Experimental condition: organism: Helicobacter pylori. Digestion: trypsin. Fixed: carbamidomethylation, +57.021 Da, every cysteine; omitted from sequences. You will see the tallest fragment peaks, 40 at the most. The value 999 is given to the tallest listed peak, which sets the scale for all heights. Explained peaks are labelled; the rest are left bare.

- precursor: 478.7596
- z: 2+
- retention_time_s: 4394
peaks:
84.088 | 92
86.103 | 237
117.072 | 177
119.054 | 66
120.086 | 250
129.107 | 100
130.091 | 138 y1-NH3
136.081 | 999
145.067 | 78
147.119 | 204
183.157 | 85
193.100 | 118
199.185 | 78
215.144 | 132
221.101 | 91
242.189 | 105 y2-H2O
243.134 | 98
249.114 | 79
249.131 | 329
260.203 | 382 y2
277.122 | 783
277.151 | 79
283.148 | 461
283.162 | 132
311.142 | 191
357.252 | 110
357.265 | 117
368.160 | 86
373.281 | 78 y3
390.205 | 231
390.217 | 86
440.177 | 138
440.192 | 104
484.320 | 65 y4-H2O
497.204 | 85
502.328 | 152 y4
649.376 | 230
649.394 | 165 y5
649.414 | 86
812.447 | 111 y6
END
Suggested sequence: SGYFEILK - 90%
Modified residues: none
Monoisotopic mass: 955.5015 Da
Mass error: +3.3 ppm
Intensity explained: 16%
Backbone bonds with an ion: 5 of 7
Neutral mass: 955.505 Da
Residues whose order the peaks leave open: S1-G2, L7-K8